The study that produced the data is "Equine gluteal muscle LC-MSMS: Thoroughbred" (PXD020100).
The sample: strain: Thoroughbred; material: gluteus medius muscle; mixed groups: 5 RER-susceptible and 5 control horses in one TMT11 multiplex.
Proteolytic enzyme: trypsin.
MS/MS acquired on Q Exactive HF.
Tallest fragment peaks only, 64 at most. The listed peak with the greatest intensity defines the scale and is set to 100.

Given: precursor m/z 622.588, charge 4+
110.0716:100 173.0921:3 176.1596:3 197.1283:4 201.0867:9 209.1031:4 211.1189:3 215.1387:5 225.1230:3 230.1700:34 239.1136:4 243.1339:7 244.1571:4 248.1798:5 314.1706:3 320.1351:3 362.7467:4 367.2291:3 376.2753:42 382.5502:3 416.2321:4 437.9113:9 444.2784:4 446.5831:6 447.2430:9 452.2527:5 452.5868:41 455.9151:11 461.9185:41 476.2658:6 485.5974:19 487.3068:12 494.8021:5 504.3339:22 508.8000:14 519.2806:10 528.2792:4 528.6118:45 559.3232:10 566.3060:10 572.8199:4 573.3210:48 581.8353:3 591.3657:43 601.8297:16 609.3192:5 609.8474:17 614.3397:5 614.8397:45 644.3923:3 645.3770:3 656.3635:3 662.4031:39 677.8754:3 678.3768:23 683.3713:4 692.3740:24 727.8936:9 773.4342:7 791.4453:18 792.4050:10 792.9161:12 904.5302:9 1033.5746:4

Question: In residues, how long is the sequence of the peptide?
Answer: It has 15 residues.

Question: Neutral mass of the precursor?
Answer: 2486.323 Da, which is the difference m/z − 1.00728 multiplied by 4.

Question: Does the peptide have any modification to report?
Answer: Yes. On the peptide: a TMT 6/10/11-plex tag on the N-terminus, a TMT 6/10/11-plex tag on K2 and a TMT 6/10/11-plex tag on K15.

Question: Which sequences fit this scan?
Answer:
1. [TMT6plex]-HK[TMT6plex]YEETHAELEASQK[TMT6plex] - firm, 99%

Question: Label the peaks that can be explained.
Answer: 110.0716 -> immonium H; 173.0921 -> int AE-CO; 201.0867 -> int AE; 209.1031 -> int HA; 211.1189 -> int TH-CO; 215.1387 -> int EL-CO; 225.1230 -> int EL-H2O; 230.1700 -> whole tag; 239.1136 -> int TH; 243.1339 -> int EL; 244.1571 -> y2-NH3++; 314.1706 -> int AEL; 362.7467 -> b2++; 367.2291 -> b1; 376.2753 -> y1; 382.5502 -> b5+++; 416.2321 -> b6+++; 444.2784 -> b3++; 461.9185 -> b7+++; 485.5974 -> b8+++; 487.3068 -> y2-NH3; 504.3339 -> y2; 508.8000 -> b4++; 528.6118 -> b9+++; 566.3060 -> b10+++; 573.3210 -> b5++; 591.3657 -> y3; 609.3192 -> b11+++; 614.8397 -> b6-H2O++; 644.3923 -> y4-H2O; 645.3770 -> y4-NH3; 662.4031 -> y4; 683.3713 -> b7-H2O++; 692.3740 -> b7++; 727.8936 -> b8++; 773.4342 -> y5-H2O; 791.4453 -> y5; 904.5302 -> y6; 1033.5746 -> y7

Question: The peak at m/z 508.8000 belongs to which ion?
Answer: mz=508.8000; ion=b4++; description=the first 4 residues (HKYE), charge 2+